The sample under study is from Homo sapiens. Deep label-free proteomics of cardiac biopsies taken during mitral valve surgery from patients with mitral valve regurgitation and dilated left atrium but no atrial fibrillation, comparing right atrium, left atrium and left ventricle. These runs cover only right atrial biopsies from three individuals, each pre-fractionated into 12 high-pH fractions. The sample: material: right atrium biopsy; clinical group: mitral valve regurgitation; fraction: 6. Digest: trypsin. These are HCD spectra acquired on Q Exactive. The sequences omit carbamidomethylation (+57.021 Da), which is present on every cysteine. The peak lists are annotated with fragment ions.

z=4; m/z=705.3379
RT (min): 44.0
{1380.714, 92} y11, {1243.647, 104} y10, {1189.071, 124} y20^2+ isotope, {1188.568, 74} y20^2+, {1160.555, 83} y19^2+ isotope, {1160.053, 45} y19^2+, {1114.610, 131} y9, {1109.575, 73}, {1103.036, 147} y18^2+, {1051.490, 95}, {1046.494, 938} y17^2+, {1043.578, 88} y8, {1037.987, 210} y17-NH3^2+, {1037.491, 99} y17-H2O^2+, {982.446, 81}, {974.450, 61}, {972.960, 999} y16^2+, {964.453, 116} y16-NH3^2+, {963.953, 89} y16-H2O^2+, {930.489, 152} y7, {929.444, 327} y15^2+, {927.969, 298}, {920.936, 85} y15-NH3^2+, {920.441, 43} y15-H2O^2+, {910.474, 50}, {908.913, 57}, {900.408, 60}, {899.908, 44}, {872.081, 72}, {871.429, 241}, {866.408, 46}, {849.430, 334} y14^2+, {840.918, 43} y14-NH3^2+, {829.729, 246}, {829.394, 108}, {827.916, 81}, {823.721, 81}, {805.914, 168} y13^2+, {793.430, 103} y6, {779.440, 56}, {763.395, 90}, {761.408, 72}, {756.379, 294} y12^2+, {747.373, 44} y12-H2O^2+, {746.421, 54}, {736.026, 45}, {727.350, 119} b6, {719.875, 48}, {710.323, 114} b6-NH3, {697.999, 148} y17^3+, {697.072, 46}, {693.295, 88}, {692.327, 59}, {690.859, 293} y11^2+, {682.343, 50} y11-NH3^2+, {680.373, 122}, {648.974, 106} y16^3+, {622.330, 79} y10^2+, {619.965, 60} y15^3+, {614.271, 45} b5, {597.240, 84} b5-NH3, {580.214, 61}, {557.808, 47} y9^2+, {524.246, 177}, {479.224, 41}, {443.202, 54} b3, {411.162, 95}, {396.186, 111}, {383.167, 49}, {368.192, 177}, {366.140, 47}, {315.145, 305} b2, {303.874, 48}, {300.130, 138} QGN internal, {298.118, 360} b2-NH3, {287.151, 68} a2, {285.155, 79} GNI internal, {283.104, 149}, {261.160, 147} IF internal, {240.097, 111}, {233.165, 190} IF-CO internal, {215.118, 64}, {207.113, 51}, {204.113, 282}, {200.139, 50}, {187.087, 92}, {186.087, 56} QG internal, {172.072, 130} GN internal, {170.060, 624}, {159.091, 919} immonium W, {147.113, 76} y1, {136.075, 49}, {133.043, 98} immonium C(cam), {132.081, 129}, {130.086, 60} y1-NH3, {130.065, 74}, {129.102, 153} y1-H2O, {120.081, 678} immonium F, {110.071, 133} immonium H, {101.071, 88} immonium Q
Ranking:
  WQQGNIFSCSVMHEALHNRFTQK, 0.99
Mods: only the fixed ones; Molecular formula: C123H184N38O35S2; Theoretical neutral mass: 2817.3228 Da; Source protein: Immunoglobulin heavy constant gamma 3 (IGHG3, P01860); Taxon: Homo sapiens; Observed mass: 2817.322 Da; Order not fixed by the main ion series: W1-Q2, N18-Q22